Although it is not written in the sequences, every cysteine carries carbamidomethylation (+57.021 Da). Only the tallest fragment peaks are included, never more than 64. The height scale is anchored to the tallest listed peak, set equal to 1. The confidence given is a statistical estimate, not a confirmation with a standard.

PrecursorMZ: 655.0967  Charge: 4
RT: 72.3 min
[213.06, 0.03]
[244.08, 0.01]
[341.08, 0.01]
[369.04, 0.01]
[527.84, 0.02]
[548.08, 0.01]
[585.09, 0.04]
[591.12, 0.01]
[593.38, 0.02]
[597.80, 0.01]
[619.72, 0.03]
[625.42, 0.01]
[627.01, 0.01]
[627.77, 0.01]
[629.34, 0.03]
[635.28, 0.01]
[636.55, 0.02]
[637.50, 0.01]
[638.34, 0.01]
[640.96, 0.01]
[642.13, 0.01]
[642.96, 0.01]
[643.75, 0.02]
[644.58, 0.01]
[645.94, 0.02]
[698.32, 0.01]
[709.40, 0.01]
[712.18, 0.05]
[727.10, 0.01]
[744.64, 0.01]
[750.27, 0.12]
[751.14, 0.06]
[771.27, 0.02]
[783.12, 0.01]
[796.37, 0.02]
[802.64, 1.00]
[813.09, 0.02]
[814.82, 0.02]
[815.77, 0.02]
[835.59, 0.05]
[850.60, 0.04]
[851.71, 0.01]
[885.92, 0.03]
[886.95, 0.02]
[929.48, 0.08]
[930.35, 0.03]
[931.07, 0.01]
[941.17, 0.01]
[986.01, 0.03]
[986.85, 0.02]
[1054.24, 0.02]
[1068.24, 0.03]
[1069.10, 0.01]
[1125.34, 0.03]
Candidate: LVGVDYLSAASYEHLSPSHLAFLK (confidence 99%)
Modified residues: none; Elemental formula: C122H185N29O35; Calculated monoisotopic mass: 2616.3588 Da; Matched intensity: 68%; Backbone bonds with an ion: 9 of 23; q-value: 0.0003; Residues the ladder does not order: G3-V4, S11-K24
Peak identities: 802.64 -> y22+++ | 750.27 -> y20+++ | 929.48 -> y17++ | 712.18 -> y19+++ | 835.59 -> y23+++ | 850.60 -> y15++ | 885.92 -> y16++ | 986.01 -> y18++ | 629.34 -> b6-H2O | 213.06 -> b2 | 1125.34 -> y20++ | 814.82 -> y14++

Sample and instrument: The digestion used trypsin. The technique used to fragment the peptides was CID. Expect fragment mass errors of up to 0.5 m/z.